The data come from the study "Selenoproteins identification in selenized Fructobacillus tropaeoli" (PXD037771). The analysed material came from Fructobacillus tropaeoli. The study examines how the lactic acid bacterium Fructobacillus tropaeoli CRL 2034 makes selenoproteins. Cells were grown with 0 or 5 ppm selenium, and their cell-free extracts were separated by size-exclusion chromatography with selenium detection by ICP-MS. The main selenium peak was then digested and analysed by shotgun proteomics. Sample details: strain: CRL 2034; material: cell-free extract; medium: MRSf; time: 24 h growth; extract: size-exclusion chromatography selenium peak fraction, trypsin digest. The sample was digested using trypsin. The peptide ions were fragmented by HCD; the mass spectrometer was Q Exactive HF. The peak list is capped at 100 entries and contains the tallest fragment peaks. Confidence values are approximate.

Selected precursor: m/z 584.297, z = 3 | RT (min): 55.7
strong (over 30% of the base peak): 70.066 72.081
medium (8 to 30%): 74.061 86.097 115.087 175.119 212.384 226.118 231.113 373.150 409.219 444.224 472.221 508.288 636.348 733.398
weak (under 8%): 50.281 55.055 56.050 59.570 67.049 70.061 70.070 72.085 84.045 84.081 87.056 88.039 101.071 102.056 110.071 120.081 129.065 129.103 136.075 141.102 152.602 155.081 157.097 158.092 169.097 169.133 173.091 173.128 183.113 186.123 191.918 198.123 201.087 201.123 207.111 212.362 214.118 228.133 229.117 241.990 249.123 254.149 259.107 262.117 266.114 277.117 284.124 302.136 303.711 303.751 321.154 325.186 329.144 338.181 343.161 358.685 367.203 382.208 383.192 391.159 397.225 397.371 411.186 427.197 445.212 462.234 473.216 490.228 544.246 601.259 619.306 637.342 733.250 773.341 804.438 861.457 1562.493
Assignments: 175.119 [y1 +R] | 338.181 [y2 +Y] | 409.219 [y3 +A] | 508.288 [y4 +V] | 636.348 [y5 +Q] | 733.398 [y6 +P] | 367.203 [y6++] | 804.438 [y7 +A] | 861.457 [y8 +G] | 277.117 [b2 +EF] | 391.159 [b3 +N] | 490.228 [b4 +V] | 158.092 [y1-NH3] | 321.154 [y2-NH3] | 358.685 [y6-NH3++] | 259.107 [b2-H2O] | 373.150 [b3-H2O] | 472.221 [b4-H2O] | 601.259 [b5-H2O] | 773.341 [b7-H2O] | 102.056 [a1] | 249.123 [a2] | 462.234 [a4] | 129.065 [internal GA] | 129.103 [internal VG-CO] | 141.102 [internal AP-CO] | 155.081 [internal AT-H2O] | 157.097 [internal VG] | 169.097 [internal AP] | 173.091 [internal AT] | 173.128 [internal TV-CO] | 183.113 [internal TV-H2O] | 186.123 [internal NV-CO] | 198.123 [internal PQ-CO] | 201.087 [internal EA] | 201.123 [internal TV] | 214.118 [internal NV] | 226.118 [internal PQ] | 228.133 [internal QV] | 229.117 [internal VE] | 262.117 [internal FN] | 284.124 [internal EAT-H2O] | 302.136 [internal EAT] | 325.186 [internal PQV] | 343.161 [internal NVE] | 70.066 [imm P] | 72.081 [imm V] | 74.061 [imm T] | 84.045 [imm E-H2O] | 87.056 [imm N] | 101.071 [imm Q] | 120.081 [imm F] | 136.075 [imm Y]
Candidate sequences:
  EFNVEATVGAPQVAYR, probability 99%
Modified residues: none
Theoretical neutral mass: 1749.8686 Da
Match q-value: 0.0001
From protein: Elongation factor G (fusA, A0A3F3HA15)
Protein's organism: Fructobacillus tropaeoli